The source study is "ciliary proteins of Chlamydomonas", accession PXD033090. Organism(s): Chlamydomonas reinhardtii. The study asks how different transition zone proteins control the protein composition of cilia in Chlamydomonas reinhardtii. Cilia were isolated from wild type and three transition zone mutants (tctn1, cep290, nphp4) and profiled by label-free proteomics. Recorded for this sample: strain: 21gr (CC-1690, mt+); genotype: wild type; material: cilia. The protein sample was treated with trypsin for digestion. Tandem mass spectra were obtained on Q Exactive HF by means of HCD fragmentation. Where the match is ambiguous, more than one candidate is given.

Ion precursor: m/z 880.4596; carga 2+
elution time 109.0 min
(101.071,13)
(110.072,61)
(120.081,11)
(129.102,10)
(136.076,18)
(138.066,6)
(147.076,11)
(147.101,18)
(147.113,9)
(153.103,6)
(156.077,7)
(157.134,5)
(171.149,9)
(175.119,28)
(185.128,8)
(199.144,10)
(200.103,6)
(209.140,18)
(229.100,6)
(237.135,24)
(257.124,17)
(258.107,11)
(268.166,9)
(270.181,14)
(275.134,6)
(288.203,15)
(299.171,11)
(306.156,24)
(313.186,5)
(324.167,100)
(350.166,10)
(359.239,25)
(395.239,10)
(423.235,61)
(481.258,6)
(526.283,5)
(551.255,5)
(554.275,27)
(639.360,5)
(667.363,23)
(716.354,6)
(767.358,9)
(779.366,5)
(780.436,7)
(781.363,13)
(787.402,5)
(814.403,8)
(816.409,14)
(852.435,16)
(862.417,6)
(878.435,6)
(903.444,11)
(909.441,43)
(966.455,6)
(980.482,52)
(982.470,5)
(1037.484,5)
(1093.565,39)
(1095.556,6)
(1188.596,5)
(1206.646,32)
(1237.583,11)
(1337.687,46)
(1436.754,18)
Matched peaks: 110.07: immonium H | 136.08: immonium Y | 157.13: internal LA-CO | 175.12: y1 | 185.13: internal LA | 209.14: internal VH-CO | 237.14: internal VH | 306.16: b3-H2O | 324.17: b3 | 359.24: y3 | 395.24: a4 | 423.24: b4 | 481.26: internal HVML | 526.28: a5 | 554.28: b5 | 639.36: a6 | 667.36: b6 | 780.44: b7 | 909.44: y9 | 980.48: y10 | 1093.57: y11 | 1206.65: y12 | 1337.69: y13 | 1436.75: y14
Sequences that fit: {"SVHVMLLAGGYSADIAR": "firm"}
Modifications: none
Formula: C77H126N22O23S
Backbone bonds with an ion: 8 of 16
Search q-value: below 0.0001
Protein's organism: Chlamydomonas reinhardtii
Observed mass: 1758.905 Da
Order not fixed by the main ion series: S1-H3, G9-D14, I15-A16
Apparently also in the isolation window: VAQLLAEASYSPEDIR, charge 2, m/z 881.45; its peaks: 288.20: y2 | 299.17: b3 | 716.35: y6 | 966.46: y8 | 1037.48: y9